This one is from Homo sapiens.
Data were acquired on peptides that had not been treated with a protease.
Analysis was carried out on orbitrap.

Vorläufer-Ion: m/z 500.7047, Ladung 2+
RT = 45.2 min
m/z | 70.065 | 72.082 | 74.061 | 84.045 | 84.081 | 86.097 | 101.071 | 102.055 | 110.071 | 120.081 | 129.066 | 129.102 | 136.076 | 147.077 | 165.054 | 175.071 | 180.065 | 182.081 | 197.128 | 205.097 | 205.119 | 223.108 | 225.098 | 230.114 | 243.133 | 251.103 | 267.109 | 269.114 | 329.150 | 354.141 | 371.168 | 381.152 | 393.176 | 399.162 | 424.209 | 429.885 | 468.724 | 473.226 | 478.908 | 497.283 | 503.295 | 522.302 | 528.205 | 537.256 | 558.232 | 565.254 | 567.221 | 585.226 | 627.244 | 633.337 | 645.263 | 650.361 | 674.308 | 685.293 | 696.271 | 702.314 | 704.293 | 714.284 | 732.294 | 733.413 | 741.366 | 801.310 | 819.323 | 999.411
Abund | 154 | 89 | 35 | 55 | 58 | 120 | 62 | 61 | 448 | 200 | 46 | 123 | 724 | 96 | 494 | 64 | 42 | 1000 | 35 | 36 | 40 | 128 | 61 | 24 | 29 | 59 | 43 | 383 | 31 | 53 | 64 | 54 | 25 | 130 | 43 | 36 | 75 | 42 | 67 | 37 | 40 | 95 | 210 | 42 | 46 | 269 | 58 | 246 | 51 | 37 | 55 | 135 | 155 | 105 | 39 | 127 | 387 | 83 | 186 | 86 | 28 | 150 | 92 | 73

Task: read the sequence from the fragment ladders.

Precursor record: m/z 500.7047 | charge 2+ | neutral mass 999.395 Da.

b ions: N-terminus first, starting mass one proton (1.007):
b2 175.071: +174.064 = possibly A + C, or S + S (order not shown)
b4 399.162: +224.091 = possibly H + S (order not shown)
b5 528.205: +129.043 = E
b6 585.226: +57.021 = G
b7 732.294: +147.068 = F
b8 819.323: +87.029 = S
End of the b ladder to MH+ - H2O: 163.07 = Y

Together the steps give <gap 174.064><gap 224.091>EGFSY, with each open stretch written as its mass.

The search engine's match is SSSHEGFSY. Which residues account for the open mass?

SS weighs 174.064, for the gap of 174.064.
SH weighs 224.091, for the gap of 224.091.
Total: 999.393 Da calculated, 999.395 Da from the precursor.

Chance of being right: 99%
Peak identities:
84.045	immonium E-H2O
102.055	immonium E
110.071	immonium H
120.081	immonium F
136.076	immonium Y
147.077	a2
175.071	b2
182.081	y1
205.097	int. GF
225.098	int. SH
251.103	y2-H2O
267.109	int. HE
269.114	y2
354.141	int. SHE
371.168	a4
381.152	b4-H2O
399.162	b4
528.205	b5
567.221	b6-H2O
585.226	b6
714.284	b7-H2O
732.294	b7
801.310	b8-H2O
819.323	b8